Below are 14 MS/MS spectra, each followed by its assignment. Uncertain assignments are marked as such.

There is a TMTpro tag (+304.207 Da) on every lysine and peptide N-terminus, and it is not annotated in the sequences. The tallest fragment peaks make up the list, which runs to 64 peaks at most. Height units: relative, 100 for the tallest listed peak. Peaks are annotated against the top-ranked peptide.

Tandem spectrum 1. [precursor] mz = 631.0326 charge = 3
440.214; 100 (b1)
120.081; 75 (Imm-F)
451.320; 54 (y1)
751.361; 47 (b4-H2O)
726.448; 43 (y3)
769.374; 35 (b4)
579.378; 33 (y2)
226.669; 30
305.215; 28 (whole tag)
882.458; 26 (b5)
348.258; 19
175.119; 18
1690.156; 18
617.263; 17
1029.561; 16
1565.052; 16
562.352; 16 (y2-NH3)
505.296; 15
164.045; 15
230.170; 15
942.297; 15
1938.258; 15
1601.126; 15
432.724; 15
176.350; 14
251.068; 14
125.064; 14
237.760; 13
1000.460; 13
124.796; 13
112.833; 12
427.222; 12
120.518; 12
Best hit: C[Dioxidation]IESLIAVFQK - 90%
Chemical formula: C73[13C]14H145N15[15N]4O24S
Calculated mass: 1890.0782 Da
Residues whose order the peaks leave open: I2-S4, I6-V8

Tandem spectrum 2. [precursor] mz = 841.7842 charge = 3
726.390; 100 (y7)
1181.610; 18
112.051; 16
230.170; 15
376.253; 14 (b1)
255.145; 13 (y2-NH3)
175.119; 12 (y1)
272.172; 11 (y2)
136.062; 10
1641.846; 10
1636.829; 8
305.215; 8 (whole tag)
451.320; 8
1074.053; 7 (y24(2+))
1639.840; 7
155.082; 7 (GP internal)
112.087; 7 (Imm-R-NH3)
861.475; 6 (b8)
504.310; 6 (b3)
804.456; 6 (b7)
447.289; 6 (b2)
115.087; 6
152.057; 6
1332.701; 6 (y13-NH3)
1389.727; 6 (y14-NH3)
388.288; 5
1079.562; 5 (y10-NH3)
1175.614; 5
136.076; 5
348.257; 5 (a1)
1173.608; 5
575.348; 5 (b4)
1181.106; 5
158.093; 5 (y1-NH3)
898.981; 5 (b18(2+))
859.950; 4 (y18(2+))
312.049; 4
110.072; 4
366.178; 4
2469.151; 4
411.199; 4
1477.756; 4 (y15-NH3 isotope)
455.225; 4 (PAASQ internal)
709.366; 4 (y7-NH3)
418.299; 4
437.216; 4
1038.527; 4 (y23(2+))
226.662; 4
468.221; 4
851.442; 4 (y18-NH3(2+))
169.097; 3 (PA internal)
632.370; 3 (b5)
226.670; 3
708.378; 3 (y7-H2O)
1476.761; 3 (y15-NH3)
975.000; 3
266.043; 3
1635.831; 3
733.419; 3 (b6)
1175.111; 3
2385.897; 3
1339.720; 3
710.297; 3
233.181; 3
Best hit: AAGAGTAGPASGPGVVRDPAASQPR as its M+1 isotope - 99%
Chemical formula: C100[13C]7H177N33[15N]2O35
Calculated mass: 2521.3322 Da
Residues whose order the peaks leave open: P9-D18, P19-Q23

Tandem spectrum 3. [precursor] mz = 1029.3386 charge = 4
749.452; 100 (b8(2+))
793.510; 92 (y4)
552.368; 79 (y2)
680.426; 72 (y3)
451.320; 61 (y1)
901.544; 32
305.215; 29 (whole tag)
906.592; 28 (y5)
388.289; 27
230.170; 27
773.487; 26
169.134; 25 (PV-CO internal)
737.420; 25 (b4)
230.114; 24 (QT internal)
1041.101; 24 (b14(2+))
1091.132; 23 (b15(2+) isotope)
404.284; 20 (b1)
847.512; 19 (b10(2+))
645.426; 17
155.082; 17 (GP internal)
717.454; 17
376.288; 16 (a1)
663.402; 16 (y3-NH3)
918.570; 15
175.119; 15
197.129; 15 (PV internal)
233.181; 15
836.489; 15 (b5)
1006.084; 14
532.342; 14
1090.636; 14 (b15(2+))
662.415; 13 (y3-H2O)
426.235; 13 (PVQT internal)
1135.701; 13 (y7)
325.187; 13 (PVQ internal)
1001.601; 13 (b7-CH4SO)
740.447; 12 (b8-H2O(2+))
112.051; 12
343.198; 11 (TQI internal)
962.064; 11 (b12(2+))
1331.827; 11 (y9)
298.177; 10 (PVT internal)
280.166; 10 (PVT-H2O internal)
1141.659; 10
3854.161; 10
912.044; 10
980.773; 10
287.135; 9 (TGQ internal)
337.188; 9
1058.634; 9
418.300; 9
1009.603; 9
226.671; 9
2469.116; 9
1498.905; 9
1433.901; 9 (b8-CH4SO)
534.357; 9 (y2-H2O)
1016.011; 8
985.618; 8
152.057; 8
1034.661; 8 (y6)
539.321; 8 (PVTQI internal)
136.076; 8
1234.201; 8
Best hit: VM[Oxidation]SVVQTKPVQTSAVTGQASTGPVTQIIQTK as its M+1 isotope - 65% / VM[Oxidation]SVVQTKPVQTSAVTGQ[Deamidated]ASTGPVTQIIQTK - 15%

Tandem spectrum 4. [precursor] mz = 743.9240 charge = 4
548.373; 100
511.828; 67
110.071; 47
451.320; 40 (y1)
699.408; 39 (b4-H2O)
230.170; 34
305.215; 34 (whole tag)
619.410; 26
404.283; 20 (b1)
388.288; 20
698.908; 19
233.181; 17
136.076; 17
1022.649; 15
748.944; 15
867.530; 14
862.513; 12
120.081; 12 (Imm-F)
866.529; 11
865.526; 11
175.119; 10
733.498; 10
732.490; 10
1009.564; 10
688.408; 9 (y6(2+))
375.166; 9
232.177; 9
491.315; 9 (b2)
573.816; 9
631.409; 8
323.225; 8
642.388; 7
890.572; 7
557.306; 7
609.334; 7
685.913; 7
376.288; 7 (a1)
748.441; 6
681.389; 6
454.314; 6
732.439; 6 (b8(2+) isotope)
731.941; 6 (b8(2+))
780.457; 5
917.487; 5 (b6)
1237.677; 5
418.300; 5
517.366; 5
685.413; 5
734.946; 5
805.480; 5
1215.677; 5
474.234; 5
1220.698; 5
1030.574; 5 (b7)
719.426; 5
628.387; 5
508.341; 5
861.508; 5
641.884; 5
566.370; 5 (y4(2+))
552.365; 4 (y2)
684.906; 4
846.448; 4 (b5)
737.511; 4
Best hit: VSPEEAIKC[Dioxidation]EDKFTK - 90%
Chemical formula: C107[13C]28H222N22[15N]8O40S
Calculated mass: 2971.6683 Da
Residues whose order the peaks leave open: P3-E5, E10-D11, K12-F13

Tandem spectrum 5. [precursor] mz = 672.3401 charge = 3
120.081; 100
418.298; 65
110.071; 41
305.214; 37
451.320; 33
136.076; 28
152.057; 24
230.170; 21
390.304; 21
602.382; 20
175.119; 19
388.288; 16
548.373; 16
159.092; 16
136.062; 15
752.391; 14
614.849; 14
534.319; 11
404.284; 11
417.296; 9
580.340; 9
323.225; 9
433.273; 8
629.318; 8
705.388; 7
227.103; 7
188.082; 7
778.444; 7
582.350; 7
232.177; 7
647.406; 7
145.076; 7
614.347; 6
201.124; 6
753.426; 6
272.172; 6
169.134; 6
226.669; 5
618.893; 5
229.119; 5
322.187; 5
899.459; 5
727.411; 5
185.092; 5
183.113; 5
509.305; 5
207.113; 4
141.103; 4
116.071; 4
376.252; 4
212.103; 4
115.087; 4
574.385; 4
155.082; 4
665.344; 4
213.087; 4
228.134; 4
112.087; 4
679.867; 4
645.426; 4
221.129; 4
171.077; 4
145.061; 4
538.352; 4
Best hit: unknown

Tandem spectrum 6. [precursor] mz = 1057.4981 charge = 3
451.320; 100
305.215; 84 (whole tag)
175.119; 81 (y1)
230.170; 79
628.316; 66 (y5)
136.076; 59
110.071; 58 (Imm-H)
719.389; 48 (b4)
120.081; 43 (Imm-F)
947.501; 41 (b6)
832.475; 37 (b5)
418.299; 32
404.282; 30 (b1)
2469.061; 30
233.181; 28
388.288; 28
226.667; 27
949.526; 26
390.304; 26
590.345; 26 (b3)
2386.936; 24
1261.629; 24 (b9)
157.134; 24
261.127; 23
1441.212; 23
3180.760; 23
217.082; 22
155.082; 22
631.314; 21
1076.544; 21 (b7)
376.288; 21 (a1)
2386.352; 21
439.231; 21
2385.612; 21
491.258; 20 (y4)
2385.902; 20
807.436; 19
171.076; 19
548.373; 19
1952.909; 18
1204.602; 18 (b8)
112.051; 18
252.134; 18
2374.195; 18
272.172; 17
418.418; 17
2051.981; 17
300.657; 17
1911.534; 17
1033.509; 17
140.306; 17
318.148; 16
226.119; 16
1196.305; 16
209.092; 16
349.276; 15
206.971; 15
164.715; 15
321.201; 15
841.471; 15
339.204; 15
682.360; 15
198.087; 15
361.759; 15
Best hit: VGEELDEQGIMLDAFAQEM[Oxidation]DHTQSR as its M+1 isotope - 55% / VGEELDEQGIM[Oxidation]LDAFAQEMDHTQSR as its M+1 isotope - 30%
Positional isomers that this scan does not fully resolve.

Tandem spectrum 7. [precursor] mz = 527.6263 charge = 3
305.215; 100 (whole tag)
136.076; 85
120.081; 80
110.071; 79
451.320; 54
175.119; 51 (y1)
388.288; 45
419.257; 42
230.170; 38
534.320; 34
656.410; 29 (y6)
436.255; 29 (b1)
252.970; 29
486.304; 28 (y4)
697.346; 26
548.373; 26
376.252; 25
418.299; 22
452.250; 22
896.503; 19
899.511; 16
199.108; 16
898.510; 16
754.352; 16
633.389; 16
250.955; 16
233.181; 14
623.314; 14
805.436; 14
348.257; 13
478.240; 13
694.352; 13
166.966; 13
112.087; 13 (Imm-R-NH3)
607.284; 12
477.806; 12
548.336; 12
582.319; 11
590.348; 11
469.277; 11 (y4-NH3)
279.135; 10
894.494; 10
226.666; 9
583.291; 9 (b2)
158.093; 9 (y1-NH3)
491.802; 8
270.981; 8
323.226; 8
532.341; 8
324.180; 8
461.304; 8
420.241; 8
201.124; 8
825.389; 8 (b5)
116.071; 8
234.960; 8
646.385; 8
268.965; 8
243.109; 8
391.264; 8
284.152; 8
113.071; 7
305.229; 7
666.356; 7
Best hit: MM[Oxidation]QGGVGIPTIR as its M+1 isotope - 40% / M[Oxidation]MQGGVGIPTIR as its M+1 isotope - 35%
Positional isomers that this scan does not fully resolve.

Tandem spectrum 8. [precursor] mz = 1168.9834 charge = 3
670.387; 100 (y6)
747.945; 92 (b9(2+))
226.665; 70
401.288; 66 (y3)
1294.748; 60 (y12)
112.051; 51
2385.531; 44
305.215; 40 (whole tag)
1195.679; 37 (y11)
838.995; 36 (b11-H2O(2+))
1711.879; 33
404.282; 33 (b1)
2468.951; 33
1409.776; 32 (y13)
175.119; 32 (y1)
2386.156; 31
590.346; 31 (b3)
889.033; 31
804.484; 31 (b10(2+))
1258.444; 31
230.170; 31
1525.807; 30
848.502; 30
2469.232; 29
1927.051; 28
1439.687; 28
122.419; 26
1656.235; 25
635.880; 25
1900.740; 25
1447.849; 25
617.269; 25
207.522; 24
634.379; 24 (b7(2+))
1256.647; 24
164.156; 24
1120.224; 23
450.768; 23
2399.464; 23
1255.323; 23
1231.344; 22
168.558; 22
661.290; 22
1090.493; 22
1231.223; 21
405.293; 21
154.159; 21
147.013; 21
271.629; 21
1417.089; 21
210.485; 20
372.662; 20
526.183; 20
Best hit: VADKTGSINISVWDDVGNLIQPGDIIR as its M+1 isotope - 90%
Chemical formula: C143[13C]14H257N37[15N]4O48
Calculated mass: 3502.9281 Da
Residues whose order the peaks leave open: A2-D3, K4-S7, I8-N9, S11-D14, G17-Q21, P22-D24

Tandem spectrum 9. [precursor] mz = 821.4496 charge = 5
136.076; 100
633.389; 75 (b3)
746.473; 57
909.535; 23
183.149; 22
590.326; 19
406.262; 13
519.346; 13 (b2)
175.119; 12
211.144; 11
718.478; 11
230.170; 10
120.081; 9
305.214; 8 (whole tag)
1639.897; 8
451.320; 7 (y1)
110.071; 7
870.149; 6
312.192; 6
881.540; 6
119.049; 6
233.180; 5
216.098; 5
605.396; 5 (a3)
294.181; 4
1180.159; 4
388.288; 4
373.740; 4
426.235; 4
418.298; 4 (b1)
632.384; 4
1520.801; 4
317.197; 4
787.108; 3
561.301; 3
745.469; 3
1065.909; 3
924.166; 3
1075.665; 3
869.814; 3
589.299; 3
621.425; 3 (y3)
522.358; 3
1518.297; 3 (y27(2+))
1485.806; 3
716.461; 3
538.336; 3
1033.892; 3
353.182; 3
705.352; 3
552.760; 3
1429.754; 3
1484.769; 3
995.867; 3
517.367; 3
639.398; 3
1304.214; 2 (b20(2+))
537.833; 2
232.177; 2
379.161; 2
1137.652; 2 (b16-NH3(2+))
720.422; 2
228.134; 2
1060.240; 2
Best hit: ITNKASDVLLDVTQSPGDGSGLMLEEVTGLK as its M+3 isotope - 35%

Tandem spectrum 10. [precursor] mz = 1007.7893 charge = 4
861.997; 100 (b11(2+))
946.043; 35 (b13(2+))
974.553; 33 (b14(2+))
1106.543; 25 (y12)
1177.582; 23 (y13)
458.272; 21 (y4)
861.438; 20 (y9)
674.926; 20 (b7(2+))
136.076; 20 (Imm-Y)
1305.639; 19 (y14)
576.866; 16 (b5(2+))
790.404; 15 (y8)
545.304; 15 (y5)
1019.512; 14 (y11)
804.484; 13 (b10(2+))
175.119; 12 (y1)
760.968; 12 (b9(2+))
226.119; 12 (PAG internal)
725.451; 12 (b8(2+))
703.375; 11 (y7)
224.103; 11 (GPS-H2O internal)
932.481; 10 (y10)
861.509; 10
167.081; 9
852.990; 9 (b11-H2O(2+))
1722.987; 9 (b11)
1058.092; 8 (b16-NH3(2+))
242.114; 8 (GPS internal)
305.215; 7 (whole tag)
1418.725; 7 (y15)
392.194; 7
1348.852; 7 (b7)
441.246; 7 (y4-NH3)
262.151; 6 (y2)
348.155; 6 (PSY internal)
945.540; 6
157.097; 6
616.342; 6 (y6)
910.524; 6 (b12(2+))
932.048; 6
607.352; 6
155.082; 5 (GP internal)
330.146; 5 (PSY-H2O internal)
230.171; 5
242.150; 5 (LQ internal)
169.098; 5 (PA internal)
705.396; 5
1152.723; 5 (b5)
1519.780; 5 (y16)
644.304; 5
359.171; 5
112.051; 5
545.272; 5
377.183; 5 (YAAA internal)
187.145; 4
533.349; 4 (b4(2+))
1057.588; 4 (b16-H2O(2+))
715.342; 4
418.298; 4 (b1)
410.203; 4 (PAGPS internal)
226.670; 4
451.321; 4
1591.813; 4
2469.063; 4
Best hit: INKTSPVTASDPAGPSYAAATLQASSAASSASPVSR as its M+1 isotope - 99%
Chemical formula: C160[13C]14H286N44[15N]4O60
Calculated mass: 4026.1155 Da
Residues whose order the peaks leave open: N2-T4, P6-V7, P15-A20, P33-V34

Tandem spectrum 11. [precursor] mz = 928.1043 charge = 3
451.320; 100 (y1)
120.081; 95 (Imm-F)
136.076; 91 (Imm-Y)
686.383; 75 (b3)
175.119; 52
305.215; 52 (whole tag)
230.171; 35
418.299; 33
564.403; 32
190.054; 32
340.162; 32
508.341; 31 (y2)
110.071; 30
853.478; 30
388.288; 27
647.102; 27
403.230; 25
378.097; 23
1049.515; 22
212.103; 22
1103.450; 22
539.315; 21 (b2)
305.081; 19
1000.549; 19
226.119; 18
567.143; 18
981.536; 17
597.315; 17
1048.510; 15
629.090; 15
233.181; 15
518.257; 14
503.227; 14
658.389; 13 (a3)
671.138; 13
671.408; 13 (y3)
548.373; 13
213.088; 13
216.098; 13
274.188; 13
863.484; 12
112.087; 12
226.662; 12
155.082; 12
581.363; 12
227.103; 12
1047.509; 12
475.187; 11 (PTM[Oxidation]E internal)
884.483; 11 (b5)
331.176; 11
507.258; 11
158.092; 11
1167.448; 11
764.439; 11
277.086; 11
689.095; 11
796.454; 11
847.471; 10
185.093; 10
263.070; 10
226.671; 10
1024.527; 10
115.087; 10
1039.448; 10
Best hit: SFFPTM[Oxidation]EEMFGGGAADDYGK as its M+1 isotope - 55% / SFFPTMEEM[Oxidation]FGGGAADDYGK as its M+1 isotope - 20%
Positional isomers that this scan does not fully resolve.

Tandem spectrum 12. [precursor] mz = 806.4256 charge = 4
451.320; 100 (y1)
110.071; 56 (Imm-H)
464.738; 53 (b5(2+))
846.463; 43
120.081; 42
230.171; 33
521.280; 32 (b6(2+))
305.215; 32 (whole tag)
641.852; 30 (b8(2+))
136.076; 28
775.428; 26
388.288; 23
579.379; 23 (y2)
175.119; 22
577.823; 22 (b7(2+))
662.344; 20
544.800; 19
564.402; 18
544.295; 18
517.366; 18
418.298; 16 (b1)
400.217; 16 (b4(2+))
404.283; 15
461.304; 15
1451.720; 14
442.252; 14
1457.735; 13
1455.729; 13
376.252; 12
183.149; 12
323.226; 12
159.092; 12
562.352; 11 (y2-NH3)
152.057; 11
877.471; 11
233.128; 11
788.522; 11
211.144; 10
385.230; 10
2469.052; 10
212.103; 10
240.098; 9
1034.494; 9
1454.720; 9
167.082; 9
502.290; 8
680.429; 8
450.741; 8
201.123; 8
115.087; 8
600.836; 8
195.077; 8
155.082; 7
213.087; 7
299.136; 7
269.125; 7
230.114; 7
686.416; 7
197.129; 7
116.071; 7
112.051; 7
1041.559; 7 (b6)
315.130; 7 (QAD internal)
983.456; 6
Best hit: LHEDELLQLVTQADVETEM[Oxidation]QQK as its M+1 isotope - 80% / LHEDELLQLVTQADVETEM[Oxidation]Q[Deamidated]QK - 5%
Either deamidation, or the instrument picked a heavier isotope.

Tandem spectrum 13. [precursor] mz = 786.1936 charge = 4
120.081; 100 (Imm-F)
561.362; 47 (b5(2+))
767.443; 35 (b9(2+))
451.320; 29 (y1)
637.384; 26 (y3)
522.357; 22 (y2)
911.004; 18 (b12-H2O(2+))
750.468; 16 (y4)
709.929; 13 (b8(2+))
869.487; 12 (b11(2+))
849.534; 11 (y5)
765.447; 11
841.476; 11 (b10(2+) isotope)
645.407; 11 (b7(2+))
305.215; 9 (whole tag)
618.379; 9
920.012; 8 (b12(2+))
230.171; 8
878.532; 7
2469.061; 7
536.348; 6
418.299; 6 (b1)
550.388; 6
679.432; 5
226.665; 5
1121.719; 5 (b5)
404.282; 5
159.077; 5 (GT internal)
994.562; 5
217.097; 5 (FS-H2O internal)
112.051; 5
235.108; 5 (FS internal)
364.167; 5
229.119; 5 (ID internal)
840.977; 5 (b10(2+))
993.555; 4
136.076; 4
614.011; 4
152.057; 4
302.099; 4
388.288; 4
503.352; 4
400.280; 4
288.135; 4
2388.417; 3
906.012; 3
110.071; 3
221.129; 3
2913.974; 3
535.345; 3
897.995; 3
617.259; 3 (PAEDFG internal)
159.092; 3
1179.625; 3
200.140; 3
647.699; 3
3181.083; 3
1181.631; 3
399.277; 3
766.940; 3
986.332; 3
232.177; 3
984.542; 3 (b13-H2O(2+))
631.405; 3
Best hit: IKVGDPAEDFGTFFSAVIDAK as its M+2 isotope - 99%
Chemical formula: C127[13C]21H230N26[15N]6O41
Calculated mass: 3138.7423 Da
Residues whose order the peaks leave open: K2-D5, P6-A7, F13-A16

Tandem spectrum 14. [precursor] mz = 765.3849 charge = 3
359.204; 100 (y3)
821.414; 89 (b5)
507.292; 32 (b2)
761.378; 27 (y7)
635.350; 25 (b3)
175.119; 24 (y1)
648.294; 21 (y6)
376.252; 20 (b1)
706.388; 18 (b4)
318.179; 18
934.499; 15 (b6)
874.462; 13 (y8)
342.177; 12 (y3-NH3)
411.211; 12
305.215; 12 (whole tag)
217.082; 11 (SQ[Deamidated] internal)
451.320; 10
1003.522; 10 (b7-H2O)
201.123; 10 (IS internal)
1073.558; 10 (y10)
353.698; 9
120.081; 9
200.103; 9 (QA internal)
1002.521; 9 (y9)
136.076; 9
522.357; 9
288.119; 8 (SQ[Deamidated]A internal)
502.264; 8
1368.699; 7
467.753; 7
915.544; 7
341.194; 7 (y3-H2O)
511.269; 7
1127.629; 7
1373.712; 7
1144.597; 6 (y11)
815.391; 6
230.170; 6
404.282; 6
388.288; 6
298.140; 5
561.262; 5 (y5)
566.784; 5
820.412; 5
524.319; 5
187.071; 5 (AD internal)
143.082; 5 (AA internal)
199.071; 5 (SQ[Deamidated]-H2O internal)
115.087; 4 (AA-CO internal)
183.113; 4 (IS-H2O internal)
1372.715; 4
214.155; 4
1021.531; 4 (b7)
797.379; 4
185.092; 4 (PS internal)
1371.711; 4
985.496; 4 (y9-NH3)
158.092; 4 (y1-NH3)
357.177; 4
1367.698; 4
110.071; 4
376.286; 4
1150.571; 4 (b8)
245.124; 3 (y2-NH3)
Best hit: AMQADISQ[Deamidated]AAQILSSDPSR - 85% / AMQADISQAAQILSSDPSR as its M+1 isotope - 15%
Either deamidation, or the instrument picked a heavier isotope.
Chemical formula: C89[13C]7H161N25[15N]2O35S
Calculated mass: 2293.1545 Da
Residues whose order the peaks leave open: S15-D16, P17-S18

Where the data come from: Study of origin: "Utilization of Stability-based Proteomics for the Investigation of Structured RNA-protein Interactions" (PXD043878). Sample organism: Homo sapiens. Digestion was done with trypsin. Acquisition details: instrument Orbitrap Exploris 480, fragmentation HCD.